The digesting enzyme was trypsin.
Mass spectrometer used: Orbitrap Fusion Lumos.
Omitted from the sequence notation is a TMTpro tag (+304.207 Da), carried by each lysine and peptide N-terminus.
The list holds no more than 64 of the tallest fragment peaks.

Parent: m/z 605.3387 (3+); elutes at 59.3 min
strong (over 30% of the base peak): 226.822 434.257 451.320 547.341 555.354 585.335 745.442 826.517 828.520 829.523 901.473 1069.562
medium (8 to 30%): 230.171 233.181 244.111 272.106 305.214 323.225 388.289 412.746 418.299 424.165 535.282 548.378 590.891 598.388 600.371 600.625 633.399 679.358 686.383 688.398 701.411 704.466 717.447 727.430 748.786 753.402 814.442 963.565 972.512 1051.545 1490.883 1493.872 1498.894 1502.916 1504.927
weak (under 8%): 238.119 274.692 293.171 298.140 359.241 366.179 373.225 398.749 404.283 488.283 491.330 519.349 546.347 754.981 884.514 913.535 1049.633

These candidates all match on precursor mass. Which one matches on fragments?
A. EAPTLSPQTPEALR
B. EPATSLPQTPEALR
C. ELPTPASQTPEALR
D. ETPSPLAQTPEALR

C, namely ELPTPASQTPEALR. Tally of matched b and y ions: 7 for A, 7 for B, 14 for C and 7 for D.

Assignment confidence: 0.99
Ion assignments:
mz,ion
293.17,y5^2
298.14,PEA internal
305.21,tag ion
359.24,y3
434.26,b1
488.28,y4
519.35,a2
535.28,y10^2
547.34,b2
585.34,y5
686.38,y6
717.45,a4
727.43,b4-18
745.44,b4
814.44,y7
901.47,y8
913.54,b6
972.51,y9
1051.55,y10-18
1069.56,y10